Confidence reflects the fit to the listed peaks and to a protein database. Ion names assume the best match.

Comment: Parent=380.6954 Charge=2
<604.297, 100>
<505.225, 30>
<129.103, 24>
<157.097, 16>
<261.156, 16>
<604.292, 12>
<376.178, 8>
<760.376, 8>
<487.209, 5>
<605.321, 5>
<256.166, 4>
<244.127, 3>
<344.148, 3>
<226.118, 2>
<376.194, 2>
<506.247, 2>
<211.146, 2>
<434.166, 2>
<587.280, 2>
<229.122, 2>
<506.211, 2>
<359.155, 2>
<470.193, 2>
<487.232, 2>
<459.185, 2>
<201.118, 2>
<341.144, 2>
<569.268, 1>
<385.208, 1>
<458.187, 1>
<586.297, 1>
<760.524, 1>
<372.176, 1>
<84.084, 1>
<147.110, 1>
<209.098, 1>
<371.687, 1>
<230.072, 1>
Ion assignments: 505.225 is y4; 129.103 is a2; 157.097 is b2; 261.156 is y2; 604.292 is y5; 376.178 is y3; 487.209 is y4-H2O; 256.166 is b3; 244.127 is y2-NH3; 359.155 is y3-NH3; 385.208 is b4; 458.187 is VEDN internal; 372.176 is parent-NH3²⁺; 147.110 is y1; 371.687 is parent-H2O²⁺
Suggested sequence: GVVEDNK 0.99
Modifications: none
Calculated mass: 759.3763 Da
Error: -0.0 ppm
Intensity explained: 46%
Cleavages seen: 5 of 6
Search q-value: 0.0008
Source protein: Large ribosomal subunit protein uL4 (rplD, P56032)
Position in protein: 132-138
Species: Helicobacter pylori
Stretches of unproven order: G1-V2

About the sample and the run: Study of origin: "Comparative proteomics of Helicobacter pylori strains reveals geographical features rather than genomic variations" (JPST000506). Sample details: organism: Helicobacter pylori. Proteins were cut into peptides with trypsin.